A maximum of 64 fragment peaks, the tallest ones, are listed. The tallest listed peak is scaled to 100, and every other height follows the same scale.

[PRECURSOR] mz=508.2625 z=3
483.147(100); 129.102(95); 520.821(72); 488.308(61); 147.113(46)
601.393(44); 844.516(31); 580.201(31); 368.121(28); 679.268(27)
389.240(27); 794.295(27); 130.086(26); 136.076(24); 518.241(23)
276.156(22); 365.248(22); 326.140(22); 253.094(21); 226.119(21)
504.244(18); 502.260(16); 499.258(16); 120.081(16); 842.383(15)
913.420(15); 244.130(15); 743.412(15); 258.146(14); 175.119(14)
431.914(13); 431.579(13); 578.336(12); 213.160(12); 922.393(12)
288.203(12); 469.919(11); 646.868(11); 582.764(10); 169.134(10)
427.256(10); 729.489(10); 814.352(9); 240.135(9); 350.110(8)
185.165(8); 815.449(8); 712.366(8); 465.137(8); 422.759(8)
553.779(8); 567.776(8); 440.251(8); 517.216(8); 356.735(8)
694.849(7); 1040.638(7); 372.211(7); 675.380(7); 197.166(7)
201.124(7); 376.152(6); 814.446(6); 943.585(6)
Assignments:
m/z 147.113: y1
m/z 276.156: y2
m/z 389.240: y3
m/z 488.308: y4
m/z 601.393: y5
m/z 729.489: y6
m/z 365.248: y6^2
m/z 844.516: y7
m/z 422.759: y7^2
m/z 943.585: y8
m/z 1040.638: y9
m/z 520.821: y9^2
m/z 578.336: y10^2
m/z 646.868: y11^2
m/z 431.579: y11^3
m/z 469.919: y12^3
m/z 368.121: b3
m/z 483.147: b4
m/z 580.201: b5
m/z 679.268: b6
m/z 794.295: b7
m/z 922.393: b8
m/z 518.241: b9^2
m/z 567.776: b10^2
m/z 129.102: y1-H2O
m/z 130.086: y1-NH3
m/z 258.146: y2-H2O
m/z 372.211: y3-NH3
m/z 356.735: y6-NH3^2
m/z 350.110: b3-H2O
m/z 465.137: b4-H2O
m/z 502.260: prec-H2O^3
m/z 185.165: internal IV-CO
m/z 213.160: internal IV
m/z 244.130: internal DK
m/z 253.094: internal DH
m/z 440.251: internal PVDK
m/z 431.914: y11^3+i
Candidates, best first:
  DDHDPVDKIVLQ[Deamidated]K, probability 99%
Elemental formula: C66H107N17O24 | Precursor error: -1.2 ppm | Share of listed intensity explained: 75% | Cleavages seen: 12 of 12 | Protein match: Heterogeneous nuclear ribonucleoproteins A2/B1 (HNRNPA2B1, P22626) | Position in protein: 161-173 | Measured neutral mass: 1521.766 Da | Order not shown by the fragments: none

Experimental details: The biological material was derived from Homo sapiens. The sample: clinical group: histologically normal; time: fetal; material: liver; extract: basic reversed-phase peptide fractionation; method: basic reversed-phase fractionation, LTQ Orbitrap Elite; fraction: 13. Dissociation method: HCD.